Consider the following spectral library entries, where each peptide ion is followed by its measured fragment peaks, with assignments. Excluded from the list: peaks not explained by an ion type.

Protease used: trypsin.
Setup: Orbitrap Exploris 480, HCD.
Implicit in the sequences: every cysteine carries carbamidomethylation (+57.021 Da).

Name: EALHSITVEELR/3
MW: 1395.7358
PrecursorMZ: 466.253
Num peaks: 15
102.055 66 a1+
110.071 10 imm. H
175.119 60 y1+
201.087 14 b2+
288.202 30 y2+
367.694 22 b7-H2O++
417.246 37 y3+
433.216 14 b4-H2O+
520.251 22 b5-H2O+
528.281 17 y4-H2O+
546.288 100 y4+
633.336 24 b6-H2O+
645.359 39 y5+
734.382 26 b7-H2O+
746.406 18 y6+
Reliability: 99%

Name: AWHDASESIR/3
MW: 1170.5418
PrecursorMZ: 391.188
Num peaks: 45
102.055 41 imm. E
110.071 24 imm. H
112.087 3 imm. R-NH3
158.093 7 y1-NH3+
159.076 3 int AS
159.092 9 imm. W
173.128 13 int SI-CO
175.119 44 y1+
188.122 5 y3++
189.087 8 b3-H2O++
199.071 7 int SE-H2O
201.124 6 int SI
217.081 6 int SE
230.129 6 a2+
253.093 17 int HD
255.609 12 b4++
258.124 4 b2+
271.177 3 y2-NH3+
287.153 4 y5-H2O++
288.203 21 y2+
291.128 3 b5++
324.144 16 int WH
325.638 5 b6-H2O++
375.235 100 y3+
385.181 3 precursor-H2O+++
395.182 10 b3+
411.163 4 int HDAS
439.174 8 int WHD
448.714 12 y8-H2O++
457.719 20 y8++
486.266 20 y4-H2O+
504.278 37 y4+
510.209 23 b4+
541.754 5 y9-H2O++
542.247 15 y9-NH3++
550.760 8 y9++
553.253 4 a5+
573.297 8 y5-H2O+
581.247 17 b5+
591.310 18 y5+
650.266 15 b6-H2O+
662.347 8 y6+
668.278 12 b6+
759.366 6 y7-H2O+
777.374 17 y7+
Reliability: 99%

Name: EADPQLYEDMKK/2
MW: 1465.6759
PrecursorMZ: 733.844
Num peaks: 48
101.071 5 imm. Q
102.055 4 a1+
129.102 20 y1-H2O+
130.086 5 y1-NH3+
136.076 2 imm. Y
147.113 13 y1+
173.092 9 a2+
183.076 13 b2-H2O+
185.092 2 int DP-CO
198.124 4 int PQ-CO
201.087 5 b2+
213.087 2 int DP
226.118 33 int PQ
260.143 2 int MK
275.208 6 y2+
298.103 17 b3-H2O+
316.114 6 b3+
339.203 7 int PQL
341.146 5 int DPQ
395.156 3 b4-H2O+
406.248 10 y3+
408.141 3 int YED
412.180 5 int ADPQ
454.230 3 int DPQL
519.253 5 y8-NH3++
521.280 8 y4+
523.214 9 b5-H2O+
527.764 3 y8++
541.224 4 b5+
567.288 4 y9-H2O++
567.784 4 y9-NH3++
576.292 100 y9++
631.309 2 int PQLYE
632.310 3 y5-H2O+
633.805 13 y10++
636.299 5 b6-H2O+
650.317 13 y5+
654.310 6 b6+
724.842 21 precursor-H2O++
746.334 7 int PQLYED
795.371 2 y6-H2O+
813.381 43 y6+
817.375 2 b7+
926.464 37 y7+
1037.498 7 y8-NH3+
1054.523 11 y8+
1151.576 42 y9+
1266.607 8 y10+
Reliability: 99%

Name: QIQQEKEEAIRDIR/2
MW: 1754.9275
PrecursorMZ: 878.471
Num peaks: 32
101.071 2 a1+
157.108 1 y1-H2O+
175.119 12 y1+
214.154 3 a2+
242.150 2 b2+
288.203 97 y2+
353.183 1 b3-NH3+
370.205 1 b3+
403.230 3 y3+
565.322 2 y9++
627.308 1 b5+
743.449 3 y6+
749.394 2 y12-NH3++
757.895 2 y12++
814.453 2 y13++
855.452 1 y7-NH3+
867.423 1 b7-NH3+
869.472 33 precursor-H2O++
869.962 100 precursor-NH3++
872.493 3 y7+
884.446 2 b7+
984.509 1 y8-NH3+
1001.552 1 y8+
1013.500 2 b8+
1112.610 1 y9-NH3+
1129.625 2 y9+
1353.709 2 b11+
1450.741 3 b12-H2O+
1451.717 9 b12-NH3+
1468.741 46 b12+
1581.828 3 b13+
1582.831 3 b13+ 13C
Reliability: 98%